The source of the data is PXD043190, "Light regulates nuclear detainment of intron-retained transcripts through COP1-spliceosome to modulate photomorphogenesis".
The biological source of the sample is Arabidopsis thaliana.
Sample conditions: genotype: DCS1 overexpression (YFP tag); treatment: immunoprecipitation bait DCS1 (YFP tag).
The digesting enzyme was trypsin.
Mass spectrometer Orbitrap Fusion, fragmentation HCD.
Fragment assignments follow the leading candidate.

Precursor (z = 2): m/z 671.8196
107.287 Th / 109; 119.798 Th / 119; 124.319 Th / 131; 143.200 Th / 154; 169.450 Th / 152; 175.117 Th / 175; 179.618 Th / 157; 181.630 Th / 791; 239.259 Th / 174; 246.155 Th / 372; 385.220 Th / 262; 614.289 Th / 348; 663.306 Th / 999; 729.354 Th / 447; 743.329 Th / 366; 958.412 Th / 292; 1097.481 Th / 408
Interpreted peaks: 175.117: y1 +R; 246.155: y2 +A; 729.354: y7; 958.412: y9 +ND; 385.220: b3 +RID; 614.289: b5 +ND; 743.329: b6 +E; 1097.481: b10; 663.306: prec-NH3++
Best hit: RIDNDEPAGEAR - very likely
Modified residues: none | Backbone bonds with an ion: 5 of 11 | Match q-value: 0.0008 | Order not fixed by the main ion series: R1-D3, N4-D5, P7-E10